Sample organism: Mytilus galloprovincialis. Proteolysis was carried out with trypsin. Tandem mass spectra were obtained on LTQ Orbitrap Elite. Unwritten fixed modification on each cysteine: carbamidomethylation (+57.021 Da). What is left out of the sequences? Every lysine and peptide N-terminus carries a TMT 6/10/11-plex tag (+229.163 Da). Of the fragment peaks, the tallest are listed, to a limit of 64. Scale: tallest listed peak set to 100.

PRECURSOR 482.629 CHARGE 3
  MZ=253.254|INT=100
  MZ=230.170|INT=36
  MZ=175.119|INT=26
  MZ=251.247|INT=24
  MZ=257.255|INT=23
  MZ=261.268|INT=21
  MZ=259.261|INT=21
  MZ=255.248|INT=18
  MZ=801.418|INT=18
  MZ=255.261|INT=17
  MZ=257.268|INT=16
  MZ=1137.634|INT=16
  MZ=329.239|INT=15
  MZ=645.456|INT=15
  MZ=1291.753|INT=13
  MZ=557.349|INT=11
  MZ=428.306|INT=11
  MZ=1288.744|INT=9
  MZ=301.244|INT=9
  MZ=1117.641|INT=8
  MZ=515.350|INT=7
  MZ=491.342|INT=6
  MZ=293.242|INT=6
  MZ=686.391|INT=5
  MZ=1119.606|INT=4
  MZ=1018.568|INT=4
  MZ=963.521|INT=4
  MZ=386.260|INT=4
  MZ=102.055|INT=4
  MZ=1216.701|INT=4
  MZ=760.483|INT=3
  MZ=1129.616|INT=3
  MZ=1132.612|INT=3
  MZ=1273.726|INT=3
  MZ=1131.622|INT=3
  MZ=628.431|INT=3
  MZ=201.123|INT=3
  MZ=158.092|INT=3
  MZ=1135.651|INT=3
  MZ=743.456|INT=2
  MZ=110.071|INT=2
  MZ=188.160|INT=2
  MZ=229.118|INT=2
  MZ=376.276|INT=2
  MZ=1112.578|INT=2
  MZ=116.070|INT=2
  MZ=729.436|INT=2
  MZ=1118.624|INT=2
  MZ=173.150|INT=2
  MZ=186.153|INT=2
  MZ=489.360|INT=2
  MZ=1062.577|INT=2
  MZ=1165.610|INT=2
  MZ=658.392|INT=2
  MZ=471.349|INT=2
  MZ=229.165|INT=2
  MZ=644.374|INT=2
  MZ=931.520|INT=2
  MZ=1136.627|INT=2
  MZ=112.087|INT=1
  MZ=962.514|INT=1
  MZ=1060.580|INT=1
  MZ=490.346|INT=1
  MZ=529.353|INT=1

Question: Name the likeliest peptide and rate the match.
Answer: VVEEDLKR, 99%

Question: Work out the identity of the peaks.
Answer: 102.055 imm. E | 112.087 imm. R-NH3 | 158.092 y_1-NH3 | 175.119 y_1 | 230.170 cleaved tag | 301.244 a_1 | 329.239 b_1 | 428.306 b_2 | 515.350 y_2-NH3 | 529.353 a_3 | 557.349 b_3 | 628.431 y_3-NH3 | 645.456 y_3 | 658.392 a_4 | 686.391 b_4 | 743.456 y_4-NH3 | 760.483 y_4 | 801.418 b_5 | 1018.568 y_6 | 1117.641 y_7